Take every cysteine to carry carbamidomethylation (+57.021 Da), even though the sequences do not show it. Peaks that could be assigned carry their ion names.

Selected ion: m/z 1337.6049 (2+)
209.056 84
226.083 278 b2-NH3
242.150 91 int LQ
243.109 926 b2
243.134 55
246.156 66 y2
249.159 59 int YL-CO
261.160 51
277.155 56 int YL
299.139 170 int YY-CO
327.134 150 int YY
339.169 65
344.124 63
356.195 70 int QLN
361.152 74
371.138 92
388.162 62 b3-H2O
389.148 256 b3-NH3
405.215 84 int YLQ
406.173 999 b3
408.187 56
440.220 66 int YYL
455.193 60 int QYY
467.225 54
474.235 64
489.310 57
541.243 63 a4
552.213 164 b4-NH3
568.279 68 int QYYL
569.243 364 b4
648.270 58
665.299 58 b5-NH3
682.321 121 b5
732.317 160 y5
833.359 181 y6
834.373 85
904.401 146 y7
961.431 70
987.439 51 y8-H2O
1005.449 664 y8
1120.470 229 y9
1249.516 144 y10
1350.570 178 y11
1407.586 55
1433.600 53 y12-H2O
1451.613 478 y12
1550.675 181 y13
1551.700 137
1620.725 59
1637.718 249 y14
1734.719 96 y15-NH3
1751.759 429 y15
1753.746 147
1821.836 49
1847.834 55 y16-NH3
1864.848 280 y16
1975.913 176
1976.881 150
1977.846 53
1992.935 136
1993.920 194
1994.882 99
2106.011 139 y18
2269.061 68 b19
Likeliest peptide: NQYYLQLNSVTTEDTATYYCAR (99%)
Modifications: only the fixed ones
Chemical formula: C116H172N30O41S
Mass error: -2.4 ppm
Share of listed intensity explained: 79%
Backbone bonds with an ion: 18 of 21

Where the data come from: For digestion, trypsin was used. Measured on Q Exactive (HCD).